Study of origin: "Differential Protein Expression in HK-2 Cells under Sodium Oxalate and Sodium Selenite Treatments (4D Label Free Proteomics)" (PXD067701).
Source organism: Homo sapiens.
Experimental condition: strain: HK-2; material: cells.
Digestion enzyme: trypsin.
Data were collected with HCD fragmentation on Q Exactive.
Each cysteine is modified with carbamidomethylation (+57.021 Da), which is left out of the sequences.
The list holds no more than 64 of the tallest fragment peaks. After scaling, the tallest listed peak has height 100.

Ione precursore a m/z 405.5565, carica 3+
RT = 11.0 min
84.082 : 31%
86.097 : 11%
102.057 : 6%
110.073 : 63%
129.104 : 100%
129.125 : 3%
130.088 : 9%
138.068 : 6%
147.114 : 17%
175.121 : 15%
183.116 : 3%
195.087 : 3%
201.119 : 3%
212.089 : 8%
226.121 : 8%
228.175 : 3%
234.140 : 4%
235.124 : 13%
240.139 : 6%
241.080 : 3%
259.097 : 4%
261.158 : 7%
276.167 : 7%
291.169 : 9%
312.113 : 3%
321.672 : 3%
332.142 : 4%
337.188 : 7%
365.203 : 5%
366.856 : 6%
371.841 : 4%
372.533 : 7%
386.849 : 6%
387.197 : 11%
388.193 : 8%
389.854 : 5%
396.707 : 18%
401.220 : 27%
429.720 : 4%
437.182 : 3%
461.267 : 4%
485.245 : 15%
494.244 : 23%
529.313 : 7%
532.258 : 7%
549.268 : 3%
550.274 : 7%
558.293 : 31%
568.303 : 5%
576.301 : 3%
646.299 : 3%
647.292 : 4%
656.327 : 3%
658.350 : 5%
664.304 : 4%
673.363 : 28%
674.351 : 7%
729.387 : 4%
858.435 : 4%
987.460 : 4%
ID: VKEEAEKPER
Confidence: 99%
Not ruled out: none close
Chemical formula: C51H87N15O19
Theoretical neutral mass: 1213.6303 Da
Mass error: +14.3 ppm
Intensity explained: 32%
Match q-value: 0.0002
Protein match: Glucosidase 2 subunit beta (PRKCSH, P14314)
Location: 179-188
Measured neutral mass: 1213.648 Da
Cleavage: one end was not made by the enzyme
Marked peaks: 84.082 = imm. K-NH3 | 102.057 = imm. E | 175.121 = y1 | 228.175 = b2 | 235.124 = b4-NH3²⁺ | 365.203 = y6²⁺ | 372.533 = y9³⁺ | 401.220 = y3 | 429.720 = y7²⁺ | 485.245 = y8-H2O²⁺ | 494.244 = y8²⁺ | 529.313 = y4 | 558.293 = y9²⁺ | 658.350 = y5 | 729.387 = y6 | 858.435 = y7 | 987.460 = y8